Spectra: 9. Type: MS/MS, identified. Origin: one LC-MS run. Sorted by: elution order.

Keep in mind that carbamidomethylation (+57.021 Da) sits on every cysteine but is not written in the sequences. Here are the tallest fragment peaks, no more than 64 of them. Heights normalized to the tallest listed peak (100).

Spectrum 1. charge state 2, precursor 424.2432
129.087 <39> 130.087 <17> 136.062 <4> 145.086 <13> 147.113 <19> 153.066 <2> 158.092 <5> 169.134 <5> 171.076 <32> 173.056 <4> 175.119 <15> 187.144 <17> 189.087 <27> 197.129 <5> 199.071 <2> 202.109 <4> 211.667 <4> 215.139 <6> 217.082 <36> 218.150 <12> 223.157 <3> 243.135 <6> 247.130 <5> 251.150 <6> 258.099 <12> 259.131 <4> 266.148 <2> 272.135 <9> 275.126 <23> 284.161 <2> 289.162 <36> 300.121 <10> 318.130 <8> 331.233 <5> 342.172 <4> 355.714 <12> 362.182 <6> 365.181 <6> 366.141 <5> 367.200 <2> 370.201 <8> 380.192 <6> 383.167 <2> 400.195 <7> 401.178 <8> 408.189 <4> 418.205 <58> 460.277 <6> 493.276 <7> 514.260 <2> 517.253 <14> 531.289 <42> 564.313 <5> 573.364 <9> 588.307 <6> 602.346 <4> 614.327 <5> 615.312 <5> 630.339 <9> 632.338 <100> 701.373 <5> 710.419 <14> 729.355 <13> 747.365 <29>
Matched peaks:
- y1, 147.113
- y2, 218.150
- y3, 331.233
- y4, 460.277
- y5, 573.364
- y6, 710.419
- y6²⁺, 355.714
- b2, 275.126
- b4, 517.253
- b4²⁺, 259.131
- b5, 630.339
- b6, 701.373
- y1-NH3, 130.087
- b3-H2O, 370.201
- a2, 247.130
- a5, 602.346
- internal HLE-H2O, 362.182
- internal HLE, 380.192
- internal HLEL, 493.276
Best match: HHLELAK
Posterior probability: 99%
Also possible: -
Likely also present: TDTIENR [z=2] - y1 175.119, b2 217.082, y2 289.162, b3 318.130, y3 418.205, y4 531.289, y5 632.338, y6 747.365

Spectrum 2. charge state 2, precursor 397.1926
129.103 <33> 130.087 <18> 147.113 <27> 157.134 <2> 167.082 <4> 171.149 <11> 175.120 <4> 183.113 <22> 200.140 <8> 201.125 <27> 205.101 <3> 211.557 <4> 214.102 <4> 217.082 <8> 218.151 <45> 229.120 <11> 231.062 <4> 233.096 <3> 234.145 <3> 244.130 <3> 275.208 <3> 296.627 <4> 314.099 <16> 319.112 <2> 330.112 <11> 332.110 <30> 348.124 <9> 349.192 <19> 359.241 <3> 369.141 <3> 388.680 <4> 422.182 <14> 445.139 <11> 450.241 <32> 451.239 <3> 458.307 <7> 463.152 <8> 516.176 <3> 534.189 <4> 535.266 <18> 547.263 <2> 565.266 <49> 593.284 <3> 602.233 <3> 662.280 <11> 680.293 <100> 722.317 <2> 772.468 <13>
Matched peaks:
- y1, 147.113
- y2, 218.151
- y3, 349.192
- y4, 450.241
- y5, 565.266
- y6, 680.293
- b2, 229.120
- y1-H2O, 129.103
- y1-NH3, 130.087
- y2-H2O, 200.140
- y6-H2O, 662.280
- a2, 201.125
- precursor-NH3²⁺, 388.680
- internal TM-CO, 205.101
- internal DT, 217.082
- internal DD, 231.062
- internal TM, 233.096
- internal DDT-H2O, 314.099
- internal DTM-H2O, 330.112
- internal DDT, 332.110
- internal DTM, 348.124
- internal DDTM, 463.152
Best match: LDDTMAK
Posterior probability: 99%
Also possible: -

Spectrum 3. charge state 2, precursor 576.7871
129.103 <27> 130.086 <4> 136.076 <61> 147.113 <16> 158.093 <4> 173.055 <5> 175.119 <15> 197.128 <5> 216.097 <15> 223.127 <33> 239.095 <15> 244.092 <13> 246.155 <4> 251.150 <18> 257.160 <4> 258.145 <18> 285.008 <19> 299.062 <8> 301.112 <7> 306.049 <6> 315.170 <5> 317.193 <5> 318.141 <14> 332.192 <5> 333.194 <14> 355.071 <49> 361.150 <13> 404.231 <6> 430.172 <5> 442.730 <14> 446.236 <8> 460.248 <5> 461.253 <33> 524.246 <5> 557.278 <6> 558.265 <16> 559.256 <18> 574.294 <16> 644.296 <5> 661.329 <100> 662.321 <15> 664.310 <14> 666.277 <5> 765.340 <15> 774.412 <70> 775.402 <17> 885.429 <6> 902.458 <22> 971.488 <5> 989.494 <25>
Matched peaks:
- y1, 175.119
- y2, 246.155
- y3, 317.193
- y4, 446.236
- y5, 574.294
- y6, 661.329
- y7, 774.412
- y8, 902.458
- y9, 989.494
- y1-NH3, 158.093
- y6-NH3, 644.296
- y8-NH3, 885.429
- y8-H2O²⁺, 442.730
- y9-H2O, 971.488
- b3-H2O, 361.150
- internal SQ, 216.097
- Imm-Y, 136.076
Best match: YSQLSQEAAR
Posterior probability: 99%
Also possible: -

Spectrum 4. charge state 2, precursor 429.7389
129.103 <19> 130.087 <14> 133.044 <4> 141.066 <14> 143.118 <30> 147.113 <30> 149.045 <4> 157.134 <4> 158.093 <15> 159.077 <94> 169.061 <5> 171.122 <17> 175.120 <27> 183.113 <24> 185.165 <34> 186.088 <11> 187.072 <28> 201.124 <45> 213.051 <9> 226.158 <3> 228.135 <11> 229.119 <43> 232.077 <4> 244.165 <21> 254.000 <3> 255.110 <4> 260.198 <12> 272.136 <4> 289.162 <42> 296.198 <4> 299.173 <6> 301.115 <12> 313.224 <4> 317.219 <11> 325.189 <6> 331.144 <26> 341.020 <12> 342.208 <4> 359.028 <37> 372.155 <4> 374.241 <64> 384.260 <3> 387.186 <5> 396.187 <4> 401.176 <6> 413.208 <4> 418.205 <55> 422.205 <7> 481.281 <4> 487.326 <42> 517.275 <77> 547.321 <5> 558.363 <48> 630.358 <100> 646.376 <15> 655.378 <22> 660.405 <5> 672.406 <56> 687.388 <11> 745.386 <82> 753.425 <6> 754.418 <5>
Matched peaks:
- y1, 147.113
- y2, 260.198
- y3, 317.219
- y4, 374.241
- y5, 487.326
- y5²⁺, 244.165
- y6, 558.363
- y7, 672.406
- b2, 187.072
- b3, 301.115
- b4, 372.155
- y1-H2O, 129.103
- y1-NH3, 130.087
- y7-NH3, 655.378
- b2-H2O, 169.061
- a2, 159.077
- internal LGG, 228.135
- internal NAL, 299.173
Best match: DANALGGLK
Posterior probability: 99%
Also possible: -
Likely also present: LDLVENR [z=2] - y1 175.120, b2 229.119, y2 289.162, y3 418.205, y4 517.275, y5 630.358, y6 745.386

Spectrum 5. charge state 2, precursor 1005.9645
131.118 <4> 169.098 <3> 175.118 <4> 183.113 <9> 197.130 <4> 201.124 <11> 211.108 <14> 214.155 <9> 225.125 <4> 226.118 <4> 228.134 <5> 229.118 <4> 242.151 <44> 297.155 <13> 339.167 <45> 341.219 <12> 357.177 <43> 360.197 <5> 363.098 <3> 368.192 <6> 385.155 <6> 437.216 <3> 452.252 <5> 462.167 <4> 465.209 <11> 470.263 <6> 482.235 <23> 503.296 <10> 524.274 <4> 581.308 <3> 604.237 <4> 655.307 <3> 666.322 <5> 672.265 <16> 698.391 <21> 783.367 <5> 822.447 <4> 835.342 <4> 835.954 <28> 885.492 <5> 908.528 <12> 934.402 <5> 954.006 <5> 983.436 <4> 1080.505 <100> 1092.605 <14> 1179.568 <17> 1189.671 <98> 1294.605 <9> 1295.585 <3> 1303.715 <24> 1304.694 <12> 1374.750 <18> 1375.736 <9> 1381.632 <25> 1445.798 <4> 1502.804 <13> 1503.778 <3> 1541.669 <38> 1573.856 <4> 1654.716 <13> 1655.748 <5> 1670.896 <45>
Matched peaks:
- y4, 524.274
- y5, 655.307
- y6, 783.367
- y8, 983.436
- y9, 1080.505
- y10, 1179.568
- y11, 1294.605
- y12, 1381.632
- y13, 1541.669
- y14, 1654.716
- b2, 229.118
- b3, 357.177
- b4, 470.263
- b2-H2O, 211.108
- b3-H2O, 339.167
- b4-H2O, 452.252
- a2, 201.124
- internal CSD, 363.098
- internal CSDV, 462.167
- internal PAEQMD, 672.265
Best match: EVQICSDVPAEQMDYVK
Posterior probability: 99%
Also possible: -
Likely also present: LQVPAGAANPSPPIGPALGQR [z=2] - y1 175.118, b2 242.151, b3 341.219, y3 360.197, y7 698.391, b9 822.447, y9 908.528, y12 1189.671, y13 1303.715, y14 1374.750, y16 1502.804, y18 1670.896

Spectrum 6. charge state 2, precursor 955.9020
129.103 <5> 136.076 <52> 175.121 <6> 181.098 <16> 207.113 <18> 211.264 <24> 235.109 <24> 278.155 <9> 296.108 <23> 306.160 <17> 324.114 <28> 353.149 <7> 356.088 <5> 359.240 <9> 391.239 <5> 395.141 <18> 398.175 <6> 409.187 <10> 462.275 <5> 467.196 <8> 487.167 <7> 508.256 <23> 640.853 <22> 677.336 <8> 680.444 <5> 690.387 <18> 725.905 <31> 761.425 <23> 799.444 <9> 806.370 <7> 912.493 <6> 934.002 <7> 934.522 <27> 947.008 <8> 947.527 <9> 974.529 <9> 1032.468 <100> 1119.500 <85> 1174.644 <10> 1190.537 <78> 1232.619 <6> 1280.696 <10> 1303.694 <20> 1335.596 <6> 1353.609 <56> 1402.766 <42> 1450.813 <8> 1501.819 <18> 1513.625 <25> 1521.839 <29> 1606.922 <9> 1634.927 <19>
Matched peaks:
- y1, 175.121
- y2, 306.160
- y5, 677.336
- y6, 806.370
- y8, 1032.468
- y9, 1119.500
- y10, 1190.537
- y11, 1353.609
- y12, 1513.625
- b2, 235.109
- b3, 398.175
- y11-H2O, 1335.596
- a2, 207.113
- internal CYA, 395.141
- internal YYC, 487.167
- Imm-Y, 136.076
Best match: AYYCYASPEELEEMR
Posterior probability: 99%
Also possible: -
Likely also present: TPLVLRPGSTEEVAAIMK [z=2] - y2 278.155, y3 391.239, y4 462.275, b6 680.444, y7 761.425, y12 1232.619, b15 1521.839

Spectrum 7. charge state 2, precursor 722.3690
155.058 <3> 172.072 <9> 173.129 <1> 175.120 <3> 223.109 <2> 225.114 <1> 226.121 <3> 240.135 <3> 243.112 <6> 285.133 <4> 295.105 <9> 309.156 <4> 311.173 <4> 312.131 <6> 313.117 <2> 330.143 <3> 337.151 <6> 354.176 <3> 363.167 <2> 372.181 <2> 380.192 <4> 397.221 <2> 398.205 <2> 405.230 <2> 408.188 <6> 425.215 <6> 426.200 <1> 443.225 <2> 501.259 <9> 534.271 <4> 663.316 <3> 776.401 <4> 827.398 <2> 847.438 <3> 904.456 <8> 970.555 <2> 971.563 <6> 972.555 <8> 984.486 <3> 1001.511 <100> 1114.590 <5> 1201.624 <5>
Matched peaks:
- y1, 175.120
- y3, 405.230
- y4, 534.271
- y5, 663.316
- y6, 776.401
- y7, 847.438
- y8, 904.456
- y9, 1001.511
- y9²⁺, 501.259
- y10, 1114.590
- y11, 1201.624
- b2, 172.072
- b3, 243.112
- b4, 330.143
- b5, 443.225
- y9-NH3, 984.486
- b4-H2O, 312.131
- b4-NH3, 313.117
- b5-H2O, 425.215
- b5-NH3, 426.200
- internal PGA, 226.121
Best match: GNASLPGALEEMVR
Posterior probability: 99%
Also possible: -

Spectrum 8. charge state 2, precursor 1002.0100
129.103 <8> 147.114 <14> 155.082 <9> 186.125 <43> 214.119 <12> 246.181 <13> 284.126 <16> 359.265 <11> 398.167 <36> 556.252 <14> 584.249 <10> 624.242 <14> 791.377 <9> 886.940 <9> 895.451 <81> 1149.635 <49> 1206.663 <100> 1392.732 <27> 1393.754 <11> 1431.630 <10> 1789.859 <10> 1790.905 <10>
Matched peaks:
- y1, 147.114
- y2, 246.181
- y3, 359.265
- y10, 1149.635
- y11, 1206.663
- y12, 1392.732
- y16²⁺, 895.451
- b2, 214.119
- y1-H2O, 129.103
- y16-NH3²⁺, 886.940
- a2, 186.125
- internal PG, 155.082
- internal PGE, 284.126
- internal PGEN, 398.167
- internal PGENW, 584.249
Best match: NVPGENWGPSLYCAVIVK
Posterior probability: 90%
Also possible: -

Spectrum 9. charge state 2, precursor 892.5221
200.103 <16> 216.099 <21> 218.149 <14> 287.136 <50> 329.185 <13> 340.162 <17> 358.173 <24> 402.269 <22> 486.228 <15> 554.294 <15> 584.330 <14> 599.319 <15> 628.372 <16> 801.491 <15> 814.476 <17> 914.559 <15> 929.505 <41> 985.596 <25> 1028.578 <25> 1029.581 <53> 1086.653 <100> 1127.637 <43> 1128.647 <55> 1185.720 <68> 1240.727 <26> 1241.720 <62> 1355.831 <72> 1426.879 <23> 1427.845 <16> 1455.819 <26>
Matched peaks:
- y2, 218.149
- y4, 402.269
- y8, 801.491
- y9, 914.559
- y10, 985.596
- y11, 1086.653
- y12, 1185.720
- y14, 1355.831
- y15, 1426.879
- b3, 287.136
- b4, 358.173
- b6, 486.228
- b7, 599.319
- b4-H2O, 340.162
- internal AQ, 200.103
Best match: SAQAAGLVTAIQSALAIAK
Posterior probability: 99%
Also possible: -
Likely also present: SGAIDVLVVDSVAALTPR [z=2] - b3 216.099, b4 329.185, y8 814.476, y9 929.505, y10 1028.578, y11 1127.637, y12 1240.727

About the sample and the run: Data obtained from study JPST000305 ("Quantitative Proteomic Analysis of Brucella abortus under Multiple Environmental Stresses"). Sample species: Brucella abortus. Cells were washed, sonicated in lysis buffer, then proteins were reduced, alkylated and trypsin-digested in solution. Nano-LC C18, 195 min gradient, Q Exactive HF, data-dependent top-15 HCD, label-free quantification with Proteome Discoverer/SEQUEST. Protease for the digest: trypsin.